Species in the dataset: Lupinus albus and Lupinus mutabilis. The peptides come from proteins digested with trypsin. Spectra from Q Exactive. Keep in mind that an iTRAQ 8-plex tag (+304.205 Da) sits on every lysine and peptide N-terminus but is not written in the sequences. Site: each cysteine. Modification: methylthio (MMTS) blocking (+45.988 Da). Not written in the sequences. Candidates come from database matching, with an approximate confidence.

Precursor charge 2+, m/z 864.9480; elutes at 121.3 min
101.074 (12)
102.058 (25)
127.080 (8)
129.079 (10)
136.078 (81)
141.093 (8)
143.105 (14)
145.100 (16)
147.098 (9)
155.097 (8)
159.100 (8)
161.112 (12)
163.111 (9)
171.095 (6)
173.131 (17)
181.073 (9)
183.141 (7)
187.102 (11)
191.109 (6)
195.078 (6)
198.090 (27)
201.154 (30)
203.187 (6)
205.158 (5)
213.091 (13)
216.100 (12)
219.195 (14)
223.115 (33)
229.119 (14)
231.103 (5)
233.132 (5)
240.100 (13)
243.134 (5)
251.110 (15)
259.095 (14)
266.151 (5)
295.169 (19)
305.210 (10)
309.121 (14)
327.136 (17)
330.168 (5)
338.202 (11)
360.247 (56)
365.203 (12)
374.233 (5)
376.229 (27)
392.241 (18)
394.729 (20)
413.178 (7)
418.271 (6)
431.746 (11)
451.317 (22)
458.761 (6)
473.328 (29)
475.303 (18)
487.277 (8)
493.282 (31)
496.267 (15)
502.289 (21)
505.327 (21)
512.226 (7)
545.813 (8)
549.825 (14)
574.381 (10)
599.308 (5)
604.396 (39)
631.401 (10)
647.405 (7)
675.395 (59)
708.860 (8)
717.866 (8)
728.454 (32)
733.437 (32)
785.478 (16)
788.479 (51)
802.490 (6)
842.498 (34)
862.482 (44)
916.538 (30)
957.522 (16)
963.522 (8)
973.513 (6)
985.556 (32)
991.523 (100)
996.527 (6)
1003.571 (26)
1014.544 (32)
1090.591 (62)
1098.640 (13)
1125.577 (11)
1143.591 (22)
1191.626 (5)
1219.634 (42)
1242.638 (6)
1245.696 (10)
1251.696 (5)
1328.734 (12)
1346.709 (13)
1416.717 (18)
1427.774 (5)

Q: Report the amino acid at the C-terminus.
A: Leucine or isoleucine, i.e. L/I.

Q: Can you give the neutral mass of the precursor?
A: 1727.881 Da, obtained as 2 × (m/z − 1.00728).

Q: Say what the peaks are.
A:
mz,ion
295.17,y2 +YL
392.24,b1 +S
505.33,b2 +L
604.40,b3 +V
733.44,b4 +E
862.48,b5 +E
991.52,b6 +E
1090.59,b7 +V
1219.63,b8 +E
973.51,b6-H2O
1416.72,b10-H2O
963.52,a6
305.21,cleaved tag

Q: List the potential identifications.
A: SLVEEEVEQSYL (0.99)

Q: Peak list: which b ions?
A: b1, b2, b3, b4, b5, b6, b7 and b8.

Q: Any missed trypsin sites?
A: Count: 0.

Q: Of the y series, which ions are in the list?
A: y2.

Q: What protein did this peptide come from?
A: Alpha-mannosidase (Lalb_Chr24g0403181, A0A6A4N9A2, Lupinus albus), residues 628 to 639.